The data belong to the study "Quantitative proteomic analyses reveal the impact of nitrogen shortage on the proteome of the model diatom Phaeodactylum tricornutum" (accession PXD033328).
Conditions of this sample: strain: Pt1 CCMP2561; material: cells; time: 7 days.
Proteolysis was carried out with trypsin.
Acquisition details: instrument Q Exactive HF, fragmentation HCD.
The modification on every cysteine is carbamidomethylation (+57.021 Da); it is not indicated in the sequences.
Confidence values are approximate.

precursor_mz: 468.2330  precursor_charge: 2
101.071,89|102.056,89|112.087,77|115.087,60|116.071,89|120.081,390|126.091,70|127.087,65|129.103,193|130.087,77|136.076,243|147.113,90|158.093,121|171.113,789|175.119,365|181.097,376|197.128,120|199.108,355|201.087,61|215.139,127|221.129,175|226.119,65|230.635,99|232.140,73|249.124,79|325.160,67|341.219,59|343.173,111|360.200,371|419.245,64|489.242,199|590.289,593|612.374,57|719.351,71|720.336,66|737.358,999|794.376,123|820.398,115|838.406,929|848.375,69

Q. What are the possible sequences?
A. PTFTEQGR
Assignment confidence: firm, 99%

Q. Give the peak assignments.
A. immonium Q at 101.071; immonium E at 102.056; immonium R-NH3 at 112.087; immonium F at 120.081; y1-NH3+ at 158.093; a2+ at 171.113; y1+ at 175.119; b2-H2O+ at 181.097; b2+ at 199.108; internal-TF-CO at 221.129; y2+ at 232.140; internal-TF at 249.124; y3-NH3+ at 343.173; y3+ at 360.200; y4+ at 489.242; y5+ at 590.289; y6-H2O+ at 719.351; y6-NH3+ at 720.336; y6+ at 737.358; y7-H2O+ at 820.398; y7+ at 838.406

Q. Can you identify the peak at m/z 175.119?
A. Peak m/z 175.119 -> y1+: the last residue (R), charge 1+.